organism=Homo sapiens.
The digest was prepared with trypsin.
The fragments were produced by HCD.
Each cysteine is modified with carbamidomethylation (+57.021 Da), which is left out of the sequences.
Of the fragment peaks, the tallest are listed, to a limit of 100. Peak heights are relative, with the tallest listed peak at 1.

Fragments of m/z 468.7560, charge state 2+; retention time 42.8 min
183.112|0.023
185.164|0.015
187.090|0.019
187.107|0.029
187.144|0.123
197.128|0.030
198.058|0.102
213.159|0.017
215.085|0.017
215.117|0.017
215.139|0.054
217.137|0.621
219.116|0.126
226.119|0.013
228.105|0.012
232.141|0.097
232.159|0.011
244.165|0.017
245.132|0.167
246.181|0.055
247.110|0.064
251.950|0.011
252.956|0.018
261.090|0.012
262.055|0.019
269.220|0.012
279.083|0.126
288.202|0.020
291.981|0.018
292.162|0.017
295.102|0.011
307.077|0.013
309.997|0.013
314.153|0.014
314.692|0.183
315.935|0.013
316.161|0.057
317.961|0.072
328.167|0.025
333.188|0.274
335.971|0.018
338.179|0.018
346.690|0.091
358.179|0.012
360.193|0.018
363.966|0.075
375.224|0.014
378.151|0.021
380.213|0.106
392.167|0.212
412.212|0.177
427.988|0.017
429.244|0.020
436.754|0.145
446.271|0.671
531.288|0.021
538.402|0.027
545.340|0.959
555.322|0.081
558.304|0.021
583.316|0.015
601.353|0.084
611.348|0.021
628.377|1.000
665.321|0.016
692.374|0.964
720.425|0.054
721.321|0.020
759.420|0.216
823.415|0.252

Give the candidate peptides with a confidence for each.
LMM(ox)VLTGR 0.99

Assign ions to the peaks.
y2 = 232.14, y3 = 333.19, y4 = 446.27, y5 = 545.34, y6 = 692.37, y6^2 = 346.69, y7 = 823.42, y7^2 = 412.21, b2 = 245.13, b3 = 392.17, y3-NH3 = 316.16, y4-NH3 = 429.24, y6-CH4SO = 628.38, y6-CH4SO^2 = 314.69, y6-NH3^2 = 338.18, y7-CH4SO = 759.42, y7-CH4SO^2 = 380.21, b3-CH4SO = 328.17, a2 = 217.14, precursor-CH4SO^2 = 436.75, internal VL-CO = 185.16, internal LT-CO = 187.14, internal LT-H2O = 197.13, internal VL = 213.16, internal LT = 215.14, internal M(ox)V-CO = 219.12, internal M(ox)V = 247.11, internal MM(ox) = 279.08, internal M(ox)VL = 360.19, internal MM(ox)V = 378.15